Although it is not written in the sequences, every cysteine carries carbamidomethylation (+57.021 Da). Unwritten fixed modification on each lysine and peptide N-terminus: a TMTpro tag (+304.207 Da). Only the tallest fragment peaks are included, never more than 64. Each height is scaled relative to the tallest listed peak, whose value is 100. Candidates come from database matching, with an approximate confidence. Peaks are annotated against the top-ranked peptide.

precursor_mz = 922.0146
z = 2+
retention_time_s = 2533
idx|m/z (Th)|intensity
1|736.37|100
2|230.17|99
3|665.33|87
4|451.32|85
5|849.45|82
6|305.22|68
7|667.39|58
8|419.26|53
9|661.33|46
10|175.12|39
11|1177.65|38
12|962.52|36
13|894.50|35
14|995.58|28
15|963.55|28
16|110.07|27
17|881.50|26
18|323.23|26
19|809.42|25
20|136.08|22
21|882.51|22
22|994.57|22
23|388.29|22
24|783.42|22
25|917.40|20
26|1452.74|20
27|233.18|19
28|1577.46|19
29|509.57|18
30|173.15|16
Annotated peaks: y1 (451.32) | y3 (667.39) | y5 (881.50) | y6 (994.57) | b1 (419.26) | b3 (665.33) | b4 (736.37) | b5 (849.45) | b6 (962.52) | cleaved tag (305.22)
ID: NMDAIIVDSEK - confident
Modified residues: only the fixed ones
Chemical formula: C67[13C]14H137N15[15N]4O26S
Bonds covered: 7 of 10
Taxon: Mus musculus
Order not shown by the fragments: M2-D3, V7-D8, S9-E10

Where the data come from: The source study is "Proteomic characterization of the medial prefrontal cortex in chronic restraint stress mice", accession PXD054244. Material from Mus musculus was analysed. Conditions of this sample: material: medial prefrontal cortex. The peptides result from digestion with trypsin. The experiment used Orbitrap Fusion Lumos as its mass spectrometer.